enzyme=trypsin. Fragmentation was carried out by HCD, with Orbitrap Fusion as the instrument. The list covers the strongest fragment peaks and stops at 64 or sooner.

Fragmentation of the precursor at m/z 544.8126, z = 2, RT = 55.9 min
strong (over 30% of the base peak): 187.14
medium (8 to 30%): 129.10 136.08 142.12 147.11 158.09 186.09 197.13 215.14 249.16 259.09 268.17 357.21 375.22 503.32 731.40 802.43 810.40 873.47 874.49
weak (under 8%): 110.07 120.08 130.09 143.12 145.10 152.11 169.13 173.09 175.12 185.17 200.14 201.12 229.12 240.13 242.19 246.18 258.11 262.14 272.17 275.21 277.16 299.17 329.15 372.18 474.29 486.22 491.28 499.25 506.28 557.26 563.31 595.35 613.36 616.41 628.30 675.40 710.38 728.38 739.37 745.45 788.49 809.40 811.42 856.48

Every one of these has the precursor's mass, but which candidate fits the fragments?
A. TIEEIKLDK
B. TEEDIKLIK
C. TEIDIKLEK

A - TIEEIKLDK. The number of matched b and y ions is 8 for A, 1 for B and 2 for C.

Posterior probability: 0.99
Assigned peaks: y1 +K (147.11); y2 +D (262.14); y3 +L (375.22); y4 +K (503.32); y5 +I (616.41); y6 +E (745.45); y7 +E (874.49); b2 +TI (215.14); y1-H2O (129.10); y1-NH3 (130.09); y3-H2O (357.21); y7-H2O (856.48); b2-H2O (197.13); a2 (187.14); internal-LD-CO (201.12); internal-LD (229.12); internal-IK (242.19); internal-EE (259.09); internal-IEE (372.18)
Likely also present: LTAAGAEVEVK/2 at m/z 544.30, with y2 (246.18); y4 (474.29); y7 (731.40); y8 (802.43); y9 (873.47)